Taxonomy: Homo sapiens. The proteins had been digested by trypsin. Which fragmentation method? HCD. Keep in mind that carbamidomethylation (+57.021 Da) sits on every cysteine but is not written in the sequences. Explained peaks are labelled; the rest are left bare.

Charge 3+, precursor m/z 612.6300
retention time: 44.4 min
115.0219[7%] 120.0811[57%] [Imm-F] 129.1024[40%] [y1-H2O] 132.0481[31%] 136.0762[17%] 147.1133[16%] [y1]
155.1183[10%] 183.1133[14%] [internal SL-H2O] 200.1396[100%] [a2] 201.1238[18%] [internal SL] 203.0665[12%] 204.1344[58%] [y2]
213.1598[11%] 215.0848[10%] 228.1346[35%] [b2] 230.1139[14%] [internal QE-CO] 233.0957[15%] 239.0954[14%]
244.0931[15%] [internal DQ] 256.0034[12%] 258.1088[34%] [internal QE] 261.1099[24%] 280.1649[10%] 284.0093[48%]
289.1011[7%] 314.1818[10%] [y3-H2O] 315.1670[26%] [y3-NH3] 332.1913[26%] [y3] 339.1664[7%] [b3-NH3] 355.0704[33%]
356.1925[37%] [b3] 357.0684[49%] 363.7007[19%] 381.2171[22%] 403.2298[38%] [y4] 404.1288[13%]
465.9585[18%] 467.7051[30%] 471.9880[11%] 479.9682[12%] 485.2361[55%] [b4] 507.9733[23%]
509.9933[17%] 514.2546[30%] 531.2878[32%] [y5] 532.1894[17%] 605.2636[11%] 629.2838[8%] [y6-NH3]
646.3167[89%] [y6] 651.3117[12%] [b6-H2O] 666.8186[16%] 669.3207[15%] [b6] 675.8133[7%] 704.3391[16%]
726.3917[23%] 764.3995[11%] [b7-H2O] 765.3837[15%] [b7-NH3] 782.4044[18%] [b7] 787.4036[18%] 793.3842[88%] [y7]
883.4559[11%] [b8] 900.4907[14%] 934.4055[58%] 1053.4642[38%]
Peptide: NLQEPSLTCFDQAQGK (90%)
Modified residues: only the fixed ones | Precursor neutral mass: 1834.868 Da